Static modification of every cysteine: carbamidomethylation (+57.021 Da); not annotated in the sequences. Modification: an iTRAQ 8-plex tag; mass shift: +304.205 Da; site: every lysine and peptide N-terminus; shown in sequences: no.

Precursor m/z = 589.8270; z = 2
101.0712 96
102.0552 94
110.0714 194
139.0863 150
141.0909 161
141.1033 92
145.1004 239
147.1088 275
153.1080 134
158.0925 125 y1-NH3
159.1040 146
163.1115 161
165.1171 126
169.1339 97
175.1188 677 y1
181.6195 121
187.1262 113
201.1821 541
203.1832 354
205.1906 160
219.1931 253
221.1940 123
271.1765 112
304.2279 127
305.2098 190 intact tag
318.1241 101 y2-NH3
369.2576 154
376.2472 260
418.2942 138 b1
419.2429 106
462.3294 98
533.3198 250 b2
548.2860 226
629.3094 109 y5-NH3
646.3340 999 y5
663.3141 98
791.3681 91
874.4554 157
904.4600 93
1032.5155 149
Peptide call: IDPTLCR
Reliability: uncertain, 60%
Measured neutral mass: 1177.639 Da
Likely interfering peptide: KQLQDEMLR (3+), giving y3 419.24, y4 548.29, y5 663.31, y6 791.37, y7 904.46, y8 1032.52

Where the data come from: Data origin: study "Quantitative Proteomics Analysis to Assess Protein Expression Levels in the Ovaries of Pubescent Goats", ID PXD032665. This one is from Capra hircus. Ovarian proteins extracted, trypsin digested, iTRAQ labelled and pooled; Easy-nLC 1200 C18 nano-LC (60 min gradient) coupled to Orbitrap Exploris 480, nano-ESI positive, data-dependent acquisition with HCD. Conditions of this sample: strain: Anhui white goat; material: ovary; itraq mix: prepubertal and pubertal ovaries. Protein cleavage by trypsin.